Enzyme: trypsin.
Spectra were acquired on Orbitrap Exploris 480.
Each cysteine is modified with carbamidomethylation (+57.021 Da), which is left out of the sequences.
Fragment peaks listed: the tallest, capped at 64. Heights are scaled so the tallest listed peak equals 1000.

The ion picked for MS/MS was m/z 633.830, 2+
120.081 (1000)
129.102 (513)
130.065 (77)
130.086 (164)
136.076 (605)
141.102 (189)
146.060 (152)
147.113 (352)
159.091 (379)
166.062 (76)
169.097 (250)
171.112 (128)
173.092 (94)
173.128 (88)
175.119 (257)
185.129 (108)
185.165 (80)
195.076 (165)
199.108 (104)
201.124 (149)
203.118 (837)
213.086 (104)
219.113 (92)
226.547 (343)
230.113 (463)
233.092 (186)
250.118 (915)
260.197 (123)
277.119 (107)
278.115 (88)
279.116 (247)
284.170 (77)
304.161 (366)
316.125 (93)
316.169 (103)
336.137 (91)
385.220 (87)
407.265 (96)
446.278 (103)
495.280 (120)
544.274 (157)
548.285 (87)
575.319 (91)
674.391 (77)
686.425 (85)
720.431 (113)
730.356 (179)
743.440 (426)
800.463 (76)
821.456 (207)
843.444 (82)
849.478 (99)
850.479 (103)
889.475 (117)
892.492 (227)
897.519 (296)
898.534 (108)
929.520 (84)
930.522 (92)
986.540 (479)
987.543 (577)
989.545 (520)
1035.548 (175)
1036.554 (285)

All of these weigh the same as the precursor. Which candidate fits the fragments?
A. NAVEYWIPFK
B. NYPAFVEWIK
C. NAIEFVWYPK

Candidate B: NYPAFVEWIK. b and y ions matched to peaks: 1 for A, 10 for B and 1 for C.

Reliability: 99%
Interpreted peaks: 120.081 immonium F, 129.102 y1-H2O, 130.086 y1-NH3, 136.076 immonium Y, 147.113 y1, 159.091 immonium W, 250.118 a2, 260.197 y2, 278.115 b2, 446.278 y3, 495.280 y8++, 544.274 internal-PAFVE, 575.319 y4, 674.391 y5, 730.356 internal-PAFVEW, 821.456 y6, 892.492 y7, 989.545 y8
Further peaks fit a co-eluting peptide: TQWEALEFLK (2+), giving 230.113 b2, 407.265 y3, 720.431 y6, 849.478 y7, 1035.548 y8